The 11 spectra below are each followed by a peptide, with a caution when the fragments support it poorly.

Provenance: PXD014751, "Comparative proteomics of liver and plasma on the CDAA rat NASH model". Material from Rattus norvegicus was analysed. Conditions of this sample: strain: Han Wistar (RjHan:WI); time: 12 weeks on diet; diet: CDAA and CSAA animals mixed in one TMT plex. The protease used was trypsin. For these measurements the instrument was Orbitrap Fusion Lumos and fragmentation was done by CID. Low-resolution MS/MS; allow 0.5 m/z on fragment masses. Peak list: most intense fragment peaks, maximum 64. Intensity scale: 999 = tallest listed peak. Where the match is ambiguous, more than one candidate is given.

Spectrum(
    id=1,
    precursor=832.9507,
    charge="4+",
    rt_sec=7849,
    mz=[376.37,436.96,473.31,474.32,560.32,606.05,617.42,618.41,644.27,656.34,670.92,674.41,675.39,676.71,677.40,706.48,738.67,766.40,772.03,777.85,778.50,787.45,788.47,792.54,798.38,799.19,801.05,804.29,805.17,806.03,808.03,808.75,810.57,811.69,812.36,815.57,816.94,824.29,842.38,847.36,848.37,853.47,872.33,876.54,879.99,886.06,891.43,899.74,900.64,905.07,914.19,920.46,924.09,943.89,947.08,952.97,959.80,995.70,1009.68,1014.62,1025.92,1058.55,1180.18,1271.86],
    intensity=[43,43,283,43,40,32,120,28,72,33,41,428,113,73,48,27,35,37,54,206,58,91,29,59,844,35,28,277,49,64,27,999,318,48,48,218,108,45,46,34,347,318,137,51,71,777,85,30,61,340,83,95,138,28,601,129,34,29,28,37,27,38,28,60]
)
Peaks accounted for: 376.37 y1 +K[TMT6plex]; 473.31 y2 +P; 560.32 y3 +S; 617.42 y4 +G; 787.45 y6 +IG; 900.64 y7 +L; 1180.18 y19++; 1014.62 b12++; 810.57 b16+++; 1271.86 b17++ +L; 848.37 b17+++; 905.07 b19+++ +IG; 924.09 b20+++ +G; 952.97 b21+++ +S; 436.96 b4-H3PO4++; 1058.55 b14-H3PO4++; 777.85 b16-H3PO4+++; 815.57 b17-H3PO4+++; 891.43 b20-H3PO4+++; 920.46 b21-H3PO4+++; 674.41 y5 or b2; 853.47 b18-H3PO4+++ or y21-H3PO4+++; 886.06 y21+++ or b18+++; 808.75 prec-H3PO4++++; 474.32 y2 M+1; 618.41 y4 M+1; 788.47 y6 M+1
Match: [TMT6plex]-SK[TMT6plex]ES[Phospho]LQEAGK[TMT6plex]SDANTDLIGGSPK[TMT6plex] [0.65] or [TMT6plex]-S[Phospho]K[TMT6plex]ESLQEAGK[TMT6plex]SDANTDLIGGSPK[TMT6plex] [0.25]
Positional isomers that this scan does not fully resolve.
Protein: Monocarboxylate transporter 1 (Slc16a1, P53987)
Species: Rattus norvegicus

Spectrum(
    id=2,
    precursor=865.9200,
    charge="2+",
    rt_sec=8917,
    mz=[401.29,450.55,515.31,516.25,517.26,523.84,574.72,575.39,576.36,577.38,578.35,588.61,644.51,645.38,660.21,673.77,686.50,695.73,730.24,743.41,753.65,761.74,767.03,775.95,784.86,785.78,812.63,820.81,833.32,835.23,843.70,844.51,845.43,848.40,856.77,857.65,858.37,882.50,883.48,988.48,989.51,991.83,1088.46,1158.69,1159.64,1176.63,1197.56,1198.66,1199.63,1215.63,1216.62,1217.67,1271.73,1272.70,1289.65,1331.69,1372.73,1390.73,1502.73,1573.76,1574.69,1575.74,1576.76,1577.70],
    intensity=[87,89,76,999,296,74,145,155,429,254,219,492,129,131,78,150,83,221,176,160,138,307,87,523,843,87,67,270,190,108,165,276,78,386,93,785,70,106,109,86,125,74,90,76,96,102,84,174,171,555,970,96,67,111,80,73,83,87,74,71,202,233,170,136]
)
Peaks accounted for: 988.48 y7; 1215.63 y9 +QV; 401.29 b2 +[TMT6plex]-GN; 516.25 b3 +D; 644.51 b4 +Q; 743.41 b5 +V; 450.55 b6++ +R; 523.84 b7++ +F; 588.61 b8++ +E; 1197.56 y9-H2O; 1198.66 y9-NH3; 882.50 b6-NH3; 1158.69 b8-NH3; 1271.73 b9-NH3; 1372.73 b10-NH3; 856.77 prec-H2O++; 517.26 b3 M+1
Match: [TMT6plex]-GNDQVRFELTC[Carbamidomethyl]Y [0.99]
Modified residues: a TMT 6/10/11-plex tag on the N-terminus and carbamidomethylation on C11
Calculated mass: 1729.8297 Da
Protein: Argininosuccinate synthase (Ass1, P09034)
Species: Rattus norvegicus

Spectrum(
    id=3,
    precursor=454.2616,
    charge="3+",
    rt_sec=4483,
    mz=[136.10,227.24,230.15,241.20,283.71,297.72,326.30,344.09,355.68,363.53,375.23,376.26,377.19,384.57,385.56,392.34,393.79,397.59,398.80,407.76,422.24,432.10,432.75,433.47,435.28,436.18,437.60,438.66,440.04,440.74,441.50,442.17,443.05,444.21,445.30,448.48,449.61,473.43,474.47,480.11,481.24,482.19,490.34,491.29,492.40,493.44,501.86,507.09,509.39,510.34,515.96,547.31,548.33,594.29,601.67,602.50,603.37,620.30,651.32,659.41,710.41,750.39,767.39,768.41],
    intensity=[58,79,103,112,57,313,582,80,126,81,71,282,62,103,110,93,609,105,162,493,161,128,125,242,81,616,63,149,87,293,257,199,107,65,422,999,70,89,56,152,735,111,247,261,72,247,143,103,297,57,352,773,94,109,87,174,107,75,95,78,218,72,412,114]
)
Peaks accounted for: 376.26 y1 +K[TMT6plex]; 490.34 y2 +N; 547.31 y3 +G; 710.41 y4 +Y; 355.68 y4++; 767.39 y5 +G; 440.74 y6++ +L; 509.39 y7++ +H; 481.24 b2 +[TMT6plex]-NH; 241.20 b2++; 594.29 b3 +L; 297.72 b3++; 651.32 b4 +G; 326.30 b4++; 407.76 b5++ +Y; 436.18 b6++ +G; 493.44 b7++ +N; 750.39 y5-NH3; 375.23 y5-H2O++; 448.48 prec-H2O+++; 136.10 imm(Y); 377.19 y1 M+1; 482.19 b2 M+1; 548.33 y3 M+1; 768.41 y5 M+1
Match: [TMT6plex]-NHLGYGNK[TMT6plex] [0.99]
Modified residues: a TMT 6/10/11-plex tag on the N-terminus and a TMT 6/10/11-plex tag on K8
Calculated mass: 1359.7665 Da
Protein: Cytochrome P450 2D26 (Cyp2d26, P10634)
Species: Rattus norvegicus

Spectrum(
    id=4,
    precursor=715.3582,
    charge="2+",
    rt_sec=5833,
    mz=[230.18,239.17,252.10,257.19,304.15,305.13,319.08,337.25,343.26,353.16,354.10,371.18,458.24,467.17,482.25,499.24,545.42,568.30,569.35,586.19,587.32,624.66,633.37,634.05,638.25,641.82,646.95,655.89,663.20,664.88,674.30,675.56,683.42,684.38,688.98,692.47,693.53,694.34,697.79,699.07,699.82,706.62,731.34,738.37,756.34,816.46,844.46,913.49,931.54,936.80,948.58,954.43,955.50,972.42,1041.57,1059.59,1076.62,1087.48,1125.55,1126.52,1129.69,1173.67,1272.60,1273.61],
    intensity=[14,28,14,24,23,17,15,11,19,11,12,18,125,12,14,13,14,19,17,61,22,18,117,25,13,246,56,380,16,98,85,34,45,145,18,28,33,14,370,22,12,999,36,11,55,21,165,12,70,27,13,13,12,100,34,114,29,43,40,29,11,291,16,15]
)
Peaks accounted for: 257.19 y2 +HT; 371.18 y3 +N; 499.24 y4 +Q; 586.19 y5 +S; 756.34 y7 +GI; 972.42 y9 +SE; 1087.48 y10 +D; 458.24 b2 +[TMT6plex]-ID; 674.30 b4 +SE; 731.34 b5 +G; 844.46 b6 +I; 931.54 b7 +S; 1059.59 b8 +Q; 1173.67 b9 +N; 655.89 b10++ +H; 239.17 y2-H2O; 1041.57 b8-H2O; 816.46 a6; 706.62 prec-H2O++; 587.32 y5 M+1
Match: [TMT6plex]-IDSEGISQNHT [0.99]
Modified residues: a TMT 6/10/11-plex tag on the N-terminus
Calculated mass: 1428.7048 Da
Protein: Peroxisomal multifunctional enzyme type 2 (Hsd17b4, P97852)
Species: Rattus norvegicus

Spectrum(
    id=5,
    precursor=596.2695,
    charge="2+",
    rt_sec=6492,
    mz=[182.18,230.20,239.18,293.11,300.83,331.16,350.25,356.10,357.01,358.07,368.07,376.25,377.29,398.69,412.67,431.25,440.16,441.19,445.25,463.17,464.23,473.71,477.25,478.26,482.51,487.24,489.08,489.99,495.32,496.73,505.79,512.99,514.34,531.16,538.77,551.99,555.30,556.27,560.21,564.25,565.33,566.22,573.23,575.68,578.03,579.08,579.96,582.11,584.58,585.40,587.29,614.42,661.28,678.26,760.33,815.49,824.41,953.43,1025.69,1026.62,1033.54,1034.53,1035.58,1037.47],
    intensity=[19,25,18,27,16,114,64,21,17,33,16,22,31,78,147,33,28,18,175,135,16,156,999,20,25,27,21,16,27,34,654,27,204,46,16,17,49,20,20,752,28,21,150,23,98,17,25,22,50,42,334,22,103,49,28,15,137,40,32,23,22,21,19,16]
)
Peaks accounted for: 531.16 y4; 678.26 y5 +M[Oxidation]; 377.29 b1 +[TMT6plex]-F; 514.34 b2 +H; 661.28 b3 +M[Oxidation]; 824.41 b4 +Y; 412.67 b4++; 953.43 b5 +E; 477.25 b5++; 505.79 b6++ +G; 587.29 prec-H2O++
Match: [TMT6plex]-FHM[Oxidation]YEGY [0.99]
Modified residues: a TMT 6/10/11-plex tag on the N-terminus and oxidation on M3
Calculated mass: 1190.5269 Da
Protein: Purine nucleoside phosphorylase (Pnp, P85973)
Species: Rattus norvegicus

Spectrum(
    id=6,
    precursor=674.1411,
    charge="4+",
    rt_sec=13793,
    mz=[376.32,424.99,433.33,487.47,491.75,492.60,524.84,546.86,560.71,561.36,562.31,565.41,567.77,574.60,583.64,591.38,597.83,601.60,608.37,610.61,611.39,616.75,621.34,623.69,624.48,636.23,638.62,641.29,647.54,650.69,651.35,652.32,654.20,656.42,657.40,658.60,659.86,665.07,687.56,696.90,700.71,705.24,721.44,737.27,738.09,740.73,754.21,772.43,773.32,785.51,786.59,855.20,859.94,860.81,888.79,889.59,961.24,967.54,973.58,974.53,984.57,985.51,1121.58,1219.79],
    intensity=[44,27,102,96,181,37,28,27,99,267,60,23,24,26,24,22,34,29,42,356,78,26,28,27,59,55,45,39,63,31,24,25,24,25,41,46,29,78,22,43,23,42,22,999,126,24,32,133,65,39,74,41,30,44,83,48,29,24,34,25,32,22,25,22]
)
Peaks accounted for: 376.32 y1 +K[TMT6plex]; 433.33 y2 +G; 855.20 y15++; 961.24 y17++ +PD; 772.43 b5; 984.57 b7 +PD; 967.54 b7-NH3; 773.32 b5 M+1; 985.51 b7 M+1
Match: [TMT6plex]-SLTLQPDPIVVPGDVIVSAEGK[TMT6plex] picked at isotope +1 [0.75]

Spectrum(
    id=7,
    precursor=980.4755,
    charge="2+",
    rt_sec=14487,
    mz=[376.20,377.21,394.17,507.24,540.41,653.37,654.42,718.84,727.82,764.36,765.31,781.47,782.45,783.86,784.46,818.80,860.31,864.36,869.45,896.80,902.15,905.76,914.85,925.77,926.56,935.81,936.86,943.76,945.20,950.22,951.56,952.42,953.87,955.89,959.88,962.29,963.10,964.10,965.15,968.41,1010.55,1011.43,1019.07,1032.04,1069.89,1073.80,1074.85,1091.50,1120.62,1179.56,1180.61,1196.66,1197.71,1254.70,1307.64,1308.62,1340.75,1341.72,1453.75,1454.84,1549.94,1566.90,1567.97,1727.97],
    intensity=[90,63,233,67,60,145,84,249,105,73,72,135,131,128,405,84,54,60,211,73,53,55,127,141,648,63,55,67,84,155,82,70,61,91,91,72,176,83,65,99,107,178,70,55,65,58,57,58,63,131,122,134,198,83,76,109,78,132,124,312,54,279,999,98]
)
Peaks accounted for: 394.17 y3 +C[Carbamidomethyl]TN; 507.24 y4 +I; 1179.56 y11; 1307.64 y12 +Q; 540.41 b2 +[TMT6plex]-FY; 653.37 b3 +I; 781.47 b4 +Q; 1010.55 b7 +GGD; 1196.66 b8 +W; 1340.75 b10 +GS; 1453.75 b11 +L; 1566.90 b12 +I; 376.20 y3-H2O; 1549.94 b12-NH3; 1180.61 y11 M+1
Match: [TMT6plex]-FYIQGGDWGSLIC[Carbamidomethyl]TN [0.99]
Modified residues: a TMT 6/10/11-plex tag on the N-terminus and carbamidomethylation on C13
Calculated mass: 1958.9399 Da
Protein: Epoxide hydrolase 1 (Ephx1, P07687)
Species: Rattus norvegicus

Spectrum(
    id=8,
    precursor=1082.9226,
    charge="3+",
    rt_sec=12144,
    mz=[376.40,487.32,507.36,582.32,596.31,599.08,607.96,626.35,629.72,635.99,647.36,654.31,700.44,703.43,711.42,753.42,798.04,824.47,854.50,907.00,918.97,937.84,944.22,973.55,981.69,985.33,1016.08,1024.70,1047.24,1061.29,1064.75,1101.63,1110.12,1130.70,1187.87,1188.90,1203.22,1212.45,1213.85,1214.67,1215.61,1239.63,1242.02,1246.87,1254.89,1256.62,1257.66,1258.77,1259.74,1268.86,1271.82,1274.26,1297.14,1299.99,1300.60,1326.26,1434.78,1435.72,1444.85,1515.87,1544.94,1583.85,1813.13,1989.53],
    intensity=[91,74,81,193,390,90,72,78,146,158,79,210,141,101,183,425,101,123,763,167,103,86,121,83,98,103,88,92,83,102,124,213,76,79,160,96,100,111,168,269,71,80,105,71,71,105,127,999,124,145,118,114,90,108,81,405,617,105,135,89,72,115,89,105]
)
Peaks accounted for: 376.40 y1 +K[TMT6plex]; 596.31 y3 +GY; 711.42 y4 +N[Deamidated]; 824.47 y5 +I; 1024.70 y7 +SI; 1258.77 y9 +PH; 1444.85 y11 +SV; 1515.87 y12 +A; 1813.13 y15 +PTV; 907.00 y15++; 1274.26 y21++; 700.44 b5; 973.55 b7 +C[Carbamidomethyl]L; 487.32 b7++; 1101.63 b8 +Q; 1214.67 b9 +I; 607.96 b9++; 1271.82 b10 +G; 1434.78 b11 +Y; 1212.45 b21++; 1268.86 b22++ +I; 1326.26 b23++ +N[Deamidated]; 1064.75 y18-H2O++; 1254.89 b10-NH3; 1203.22 b21-H2O++; 1215.61 b9 M+1; 1259.74 y9 M+1; 1435.72 b11 M+1
Match: [TMT6plex]-NVASVC[Carbamidomethyl]LQIGYPTVASVPHSIIN[Deamidated]GYK[TMT6plex] [0.99]
Modified residues: a TMT 6/10/11-plex tag on the N-terminus, carbamidomethylation on C6, deamidation on N23 and a TMT 6/10/11-plex tag on K26
Calculated mass: 3245.7524 Da
Protein: Large ribosomal subunit protein uL10 (Rplp0, P19945)
Species: Rattus norvegicus

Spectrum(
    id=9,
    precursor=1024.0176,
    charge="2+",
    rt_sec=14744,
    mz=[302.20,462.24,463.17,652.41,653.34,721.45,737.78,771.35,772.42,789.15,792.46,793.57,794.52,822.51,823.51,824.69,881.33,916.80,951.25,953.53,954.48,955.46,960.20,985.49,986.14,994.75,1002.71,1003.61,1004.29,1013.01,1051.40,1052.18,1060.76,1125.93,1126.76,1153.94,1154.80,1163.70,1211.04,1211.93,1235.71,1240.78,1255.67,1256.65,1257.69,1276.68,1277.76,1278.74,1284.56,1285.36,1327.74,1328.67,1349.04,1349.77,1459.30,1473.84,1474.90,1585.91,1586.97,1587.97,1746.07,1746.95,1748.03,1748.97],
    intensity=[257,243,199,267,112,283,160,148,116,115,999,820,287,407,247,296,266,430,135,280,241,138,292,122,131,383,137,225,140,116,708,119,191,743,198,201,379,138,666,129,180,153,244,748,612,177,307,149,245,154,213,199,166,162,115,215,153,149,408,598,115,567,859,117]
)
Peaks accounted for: 302.20 y2 +PW; 462.24 y3 +C[Carbamidomethyl]; 771.35 y6 +PVL; 1255.67 y10; 1473.84 y12 +FA; 721.45 b5; 792.46 b6 +A; 1002.71 b8 +PI; 1276.68 b10 +C[Carbamidomethyl]N; 1585.91 b13 +PVL; 1746.07 b14 +C[Carbamidomethyl]; 1474.90 y12 M+1
Match: [TMT6plex]-SVSAFAPIC[Carbamidomethyl]NPVLC[Carbamidomethyl]PW [0.85]
Modified residues: a TMT 6/10/11-plex tag on the N-terminus, carbamidomethylation on C9 and carbamidomethylation on C14
Calculated mass: 2046.0270 Da
Protein: S-formylglutathione hydrolase (Esd, B0BNE5)
Species: Rattus norvegicus

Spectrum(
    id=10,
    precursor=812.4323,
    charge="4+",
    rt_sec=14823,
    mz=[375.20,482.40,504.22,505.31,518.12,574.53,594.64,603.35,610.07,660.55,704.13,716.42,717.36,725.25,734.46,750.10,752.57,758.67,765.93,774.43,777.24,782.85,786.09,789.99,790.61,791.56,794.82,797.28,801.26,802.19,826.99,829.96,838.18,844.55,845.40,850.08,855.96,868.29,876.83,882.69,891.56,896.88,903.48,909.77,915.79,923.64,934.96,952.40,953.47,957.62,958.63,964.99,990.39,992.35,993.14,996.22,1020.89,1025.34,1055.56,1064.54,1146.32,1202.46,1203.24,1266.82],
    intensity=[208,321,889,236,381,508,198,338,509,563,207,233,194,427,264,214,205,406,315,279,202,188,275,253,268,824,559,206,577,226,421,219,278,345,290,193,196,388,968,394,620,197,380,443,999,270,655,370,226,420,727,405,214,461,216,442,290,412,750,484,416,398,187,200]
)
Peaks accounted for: 375.20 y3 +ISR; 504.22 y4 +E; 603.35 y5 +V; 716.42 y6 +L; 844.55 y7 +Q; 957.62 y8 +L; 482.40 b7++; 518.12 b8++ +A; 574.53 b9++ +L; 610.07 b10++ +A; 660.55 b11++ +T; 791.56 b13++ +FN[Deamidated]; 826.99 b14++ +A; 934.96 b16++ +ES; 992.35 b17++ +N; 1020.89 b18++ +G; 1064.54 b19++ +S; 1202.46 b21++ +YL; 505.31 y4 M+1
Match: [TMT6plex]-VVHAVEVALATFN[Deamidated]AESNGSYLQLVEISR [0.70]

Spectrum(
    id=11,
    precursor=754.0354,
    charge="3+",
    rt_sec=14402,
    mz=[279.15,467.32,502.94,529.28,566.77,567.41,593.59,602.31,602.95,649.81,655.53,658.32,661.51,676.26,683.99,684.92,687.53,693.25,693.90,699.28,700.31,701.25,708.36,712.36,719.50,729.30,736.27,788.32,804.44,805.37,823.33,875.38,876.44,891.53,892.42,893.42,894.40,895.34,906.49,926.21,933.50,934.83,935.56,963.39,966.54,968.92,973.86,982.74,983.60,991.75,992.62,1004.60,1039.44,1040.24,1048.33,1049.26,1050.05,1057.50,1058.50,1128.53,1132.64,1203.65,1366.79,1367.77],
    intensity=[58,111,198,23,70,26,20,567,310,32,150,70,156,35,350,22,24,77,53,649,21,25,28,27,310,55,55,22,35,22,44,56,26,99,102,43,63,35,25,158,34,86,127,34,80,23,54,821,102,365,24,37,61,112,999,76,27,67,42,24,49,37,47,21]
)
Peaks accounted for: 279.15 y2 +LF; 708.36 y6; 823.33 y7 +D; 894.40 y8 +A; 1057.50 y9 +Y; 1128.53 y10 +A; 529.28 b3 +[TMT6plex]-AVE; 676.26 b4 +F; 804.44 b5 +Q; 933.50 b6 +E; 467.32 b6++; 1004.60 b7 +A; 502.94 b7++; 1132.64 b8 +Q; 1203.65 b9 +A; 602.31 b9++; 1366.79 b10 +Y; 683.99 b10++; 719.50 b11++ +A; 891.53 b14++ +DDN; 934.83 b15++ +S; 991.75 b16++ +L; 1048.33 b17++ +L; 655.53 y12-H2O++; 658.32 b4-H2O; 926.21 b15-H2O++; 982.74 b16-H2O++; 895.34 y8 M+1; 1058.50 y9 M+1; 1367.77 b10 M+1
Match: [TMT6plex]-AVEFQEAQAYADDNSLLF [0.90]
Modified residues: a TMT 6/10/11-plex tag on the N-terminus
Calculated mass: 2259.0898 Da